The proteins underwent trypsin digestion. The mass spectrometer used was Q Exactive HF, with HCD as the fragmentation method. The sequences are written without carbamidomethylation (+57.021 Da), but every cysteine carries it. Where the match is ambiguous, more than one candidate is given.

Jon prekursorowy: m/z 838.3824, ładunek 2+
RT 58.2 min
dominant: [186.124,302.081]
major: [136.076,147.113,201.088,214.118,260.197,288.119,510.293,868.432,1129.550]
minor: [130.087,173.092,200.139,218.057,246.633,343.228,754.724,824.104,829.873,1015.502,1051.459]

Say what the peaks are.
147.113 (y1 +K) | 260.197 (y2 +L) | 510.293 (y4 +SY) | 868.432 (y7 +KDD) | 1015.502 (y8 +F) | 1129.550 (y9 +N) | 201.088 (b2 +AE) | 288.119 (b3 +S) | 1051.459 (b9) | 130.087 (y1-NH3) | 173.092 (a2) | 829.873 (precursor-NH3^2) | 136.076 (immonium Y)

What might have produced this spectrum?
AESMQNFKDDSYLK (0.99)

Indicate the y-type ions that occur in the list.
y1, y2, y4, y7, y8 and y9.

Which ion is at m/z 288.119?
The annotation at m/z 288.119 is b3, which stands for the first 3 residues (AES), charge 1+.

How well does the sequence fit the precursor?
The m/z calculates to 838.3852, so the error is -3.4 ppm.